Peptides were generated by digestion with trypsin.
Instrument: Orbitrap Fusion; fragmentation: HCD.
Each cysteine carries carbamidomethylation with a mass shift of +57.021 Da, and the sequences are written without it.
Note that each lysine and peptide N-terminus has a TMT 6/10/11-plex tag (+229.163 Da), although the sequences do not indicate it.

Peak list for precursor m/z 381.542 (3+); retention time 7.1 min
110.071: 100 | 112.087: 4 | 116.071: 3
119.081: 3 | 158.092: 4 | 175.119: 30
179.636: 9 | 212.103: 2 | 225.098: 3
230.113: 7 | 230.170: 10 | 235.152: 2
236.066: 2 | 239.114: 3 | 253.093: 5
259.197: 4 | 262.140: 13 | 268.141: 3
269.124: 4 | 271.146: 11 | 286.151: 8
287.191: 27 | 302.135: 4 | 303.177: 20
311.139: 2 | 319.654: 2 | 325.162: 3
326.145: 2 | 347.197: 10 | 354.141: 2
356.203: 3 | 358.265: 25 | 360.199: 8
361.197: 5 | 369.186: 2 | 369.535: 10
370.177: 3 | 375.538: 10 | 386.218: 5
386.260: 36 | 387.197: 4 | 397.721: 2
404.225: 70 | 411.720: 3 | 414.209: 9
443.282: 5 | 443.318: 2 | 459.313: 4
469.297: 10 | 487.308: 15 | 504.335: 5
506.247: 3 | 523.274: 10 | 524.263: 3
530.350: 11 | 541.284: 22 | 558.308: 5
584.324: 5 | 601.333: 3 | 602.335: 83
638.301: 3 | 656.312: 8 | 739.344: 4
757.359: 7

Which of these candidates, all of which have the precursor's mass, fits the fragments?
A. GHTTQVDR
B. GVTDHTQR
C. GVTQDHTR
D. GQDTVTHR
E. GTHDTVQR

Answer: B, GVTDHTQR.

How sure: 99%
Annotation: 175.119 (y1), 303.177 (y2), 404.225 (y3), 541.284 (y4), 271.146 (y4^2+), 656.312 (y5), 757.359 (y6), 287.191 (b1), 386.260 (b2), 487.308 (b3), 602.335 (b4), 158.092 (y1-17), 286.151 (y2-17), 386.218 (y3-18), 387.197 (y3-17), 523.274 (y4-18), 524.263 (y4-17), 262.140 (y4-18^2+), 638.301 (y5-18), 319.654 (y5-18^2+), 739.344 (y6-18), 370.177 (y6-18^2+), 469.297 (b3-18), 584.324 (b4-18), 361.197 (b5-18^2+), 411.720 (b6-18^2+), 259.197 (a1), 358.265 (a2), 459.313 (a3), 375.538 (prec-18^3+), 212.103 (TQ-18 internal), 225.098 (DH-28 internal), 230.113 (TQ internal), 239.114 (HT internal), 253.093 (DH internal), 354.141 (TDH internal), 110.071 (immonium H), 112.087 (immonium R-17), 230.170 (intact tag)